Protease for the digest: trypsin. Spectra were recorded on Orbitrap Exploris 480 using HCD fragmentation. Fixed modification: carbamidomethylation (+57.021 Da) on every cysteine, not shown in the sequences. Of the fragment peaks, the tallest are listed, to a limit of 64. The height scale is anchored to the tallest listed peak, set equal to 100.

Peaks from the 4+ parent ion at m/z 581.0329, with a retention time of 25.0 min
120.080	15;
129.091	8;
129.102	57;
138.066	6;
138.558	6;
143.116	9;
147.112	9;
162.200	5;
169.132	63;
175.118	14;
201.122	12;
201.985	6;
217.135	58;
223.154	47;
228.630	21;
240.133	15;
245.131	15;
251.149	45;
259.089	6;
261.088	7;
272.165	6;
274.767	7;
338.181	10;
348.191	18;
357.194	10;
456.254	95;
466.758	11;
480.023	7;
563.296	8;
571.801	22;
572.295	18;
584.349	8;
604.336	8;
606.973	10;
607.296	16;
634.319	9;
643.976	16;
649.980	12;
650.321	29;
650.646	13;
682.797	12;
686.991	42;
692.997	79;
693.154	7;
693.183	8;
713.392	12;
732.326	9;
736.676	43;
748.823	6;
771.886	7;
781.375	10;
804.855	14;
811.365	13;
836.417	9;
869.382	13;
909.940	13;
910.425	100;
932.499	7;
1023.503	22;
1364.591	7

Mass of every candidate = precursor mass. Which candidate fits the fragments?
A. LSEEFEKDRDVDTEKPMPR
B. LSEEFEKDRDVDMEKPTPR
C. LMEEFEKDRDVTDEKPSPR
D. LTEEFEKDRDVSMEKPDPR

(C)

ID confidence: near certain
Ion assignments: 120.080: F immonium; 175.118: y1; 201.122: internal VT; 217.135: a2; 228.630: y4 2+; 245.131: b2; 259.089: internal EE; 261.088: internal ME; 348.191: y6-H2O 2+; 357.194: y6 2+; 456.254: y4; 584.349: y5; 606.973: y15 3+; 649.980: y16 3+; 692.997: y17 3+; 713.392: y6; 736.676: y18 3+; 771.886: y13 2+; 804.855: b13 2+; 836.417: y14 2+; 869.382: b14 2+; 909.940: y15 2+